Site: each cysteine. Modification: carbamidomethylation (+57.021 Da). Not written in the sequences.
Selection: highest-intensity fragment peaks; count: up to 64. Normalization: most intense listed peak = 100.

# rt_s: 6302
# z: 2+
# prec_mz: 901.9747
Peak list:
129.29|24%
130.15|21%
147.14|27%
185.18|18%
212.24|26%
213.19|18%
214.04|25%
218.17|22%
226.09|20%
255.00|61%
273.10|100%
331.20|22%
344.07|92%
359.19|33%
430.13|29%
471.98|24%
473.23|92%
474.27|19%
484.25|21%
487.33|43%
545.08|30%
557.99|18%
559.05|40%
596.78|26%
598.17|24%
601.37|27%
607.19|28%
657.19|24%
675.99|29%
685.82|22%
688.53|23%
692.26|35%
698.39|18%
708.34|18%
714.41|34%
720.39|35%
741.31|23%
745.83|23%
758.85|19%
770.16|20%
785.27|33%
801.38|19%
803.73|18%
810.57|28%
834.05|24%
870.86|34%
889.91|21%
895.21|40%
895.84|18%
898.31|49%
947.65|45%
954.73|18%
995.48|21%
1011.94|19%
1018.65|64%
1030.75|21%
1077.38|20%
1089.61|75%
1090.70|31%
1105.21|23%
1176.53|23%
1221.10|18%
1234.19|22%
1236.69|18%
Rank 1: (+43.01)-ASAAEQLAANLNFGAIAK
Est. probability: 90%
PTMs: carbamylation on the N-terminus | Chemical formula: C78H127N23O26 | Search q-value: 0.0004 | Source protein: Protein translocase subunit SecY (secY, A0A1S1P9L0) | Stretches of unproven order: A1-S2, N10-L11, N12-A15
Labelled peaks:
273.10	b3+
473.23	b5+
344.07	b4+
1089.61	y11+
1018.65	y10+
947.65	y9+
720.39	y7+
714.41	b7+
785.27	b8+
1090.70	y11+ iso1
147.14	y1+
601.37	b6+
331.20	y3+
218.17	y2+
801.38	y16++
474.27	b5+ iso1

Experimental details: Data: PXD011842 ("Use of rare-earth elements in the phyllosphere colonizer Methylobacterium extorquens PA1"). In terms of species, the sample is from Methylorubrum extorquens PA1. The study examines how rare-earth elements such as La3+ regulate methanol dehydrogenases and other proteins in the phyllosphere bacterium Methylobacterium extorquens PA1. Proteomes of bacteria recovered from Arabidopsis thaliana leaves (in planta) were compared with those of bacteria grown on plates, and La3+-regulated proteins were identified in defined media. The sample: strain: PA1; material: bacterial cells. Peptides were generated by digestion with trypsin. How were the spectra acquired? On Orbitrap Fusion, using HCD. Low-resolution MS/MS; allow 0.5 m/z on fragment masses.